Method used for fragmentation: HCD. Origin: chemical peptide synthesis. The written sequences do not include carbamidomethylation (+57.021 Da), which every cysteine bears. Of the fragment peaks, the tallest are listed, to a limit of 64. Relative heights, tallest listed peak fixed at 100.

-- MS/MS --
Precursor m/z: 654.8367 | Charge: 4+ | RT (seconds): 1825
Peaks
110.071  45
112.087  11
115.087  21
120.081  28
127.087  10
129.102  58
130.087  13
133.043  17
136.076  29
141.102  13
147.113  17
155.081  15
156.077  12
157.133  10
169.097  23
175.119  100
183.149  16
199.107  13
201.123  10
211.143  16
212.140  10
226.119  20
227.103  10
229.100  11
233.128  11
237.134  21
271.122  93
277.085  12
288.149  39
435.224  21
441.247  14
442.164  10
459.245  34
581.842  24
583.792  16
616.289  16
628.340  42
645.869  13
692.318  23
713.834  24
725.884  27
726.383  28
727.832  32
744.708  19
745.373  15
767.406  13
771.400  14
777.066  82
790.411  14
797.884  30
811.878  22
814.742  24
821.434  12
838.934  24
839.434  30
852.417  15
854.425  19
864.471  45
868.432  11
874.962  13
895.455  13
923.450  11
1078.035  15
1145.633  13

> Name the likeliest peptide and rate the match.
MRPGSSPRAPECGAPALPRPQLDR, 0.99

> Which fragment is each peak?
112.087 [R-NH3 immonium], 127.087 [int(PG-CO)], 133.043 [C(cam) immonium], 141.102 [int(AP-CO)], 155.081 [int(PG)], 169.097 [int(AP)], 175.119 [y1], 183.149 [int(LP-CO)], 199.107 [int(PE-CO)], 211.143 [int(LP)], 226.119 [int(PQ)], 227.103 [int(PE)], 271.122 [b2-NH3], 288.149 [b2], 435.224 [b8^2+], 441.247 [y7^2+], 581.842 [y10^2+], 583.792 [b11^2+], 616.289 [b6], 628.340 [y5], 645.869 [y12^2+], 692.318 [b13^2+], 725.884 [y13^2+], 726.383 [y13^2+ isotope], 727.832 [b14^2+], 744.708 [y21^3+], 767.406 [y6-NH3], 777.066 [y22^3+], 790.411 [y14^2+], 811.878 [b16^2+], 814.742 [b23^3+], 838.934 [y15^2+], 839.434 [y15^2+ isotope], 852.417 [b8-NH3], 864.471 [y7-NH3], 868.432 [b17^2+], 923.450 [b9-NH3], 1145.633 [y10-NH3]

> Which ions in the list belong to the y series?
y1, y5, y7, y10, y12, y13, y14, y15, y21 and y22.

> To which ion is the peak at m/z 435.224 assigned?
At m/z 435.224 the ion is b8^2+, which denotes the first 8 residues (MRPGSSPR), charge 2+.

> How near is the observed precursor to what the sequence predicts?
Compared with the calculated m/z (654.8366), the error amounts to +0.2 ppm.

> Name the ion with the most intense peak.
What appears at m/z 175.119 is y1, namely the last residue (R), charge 1+.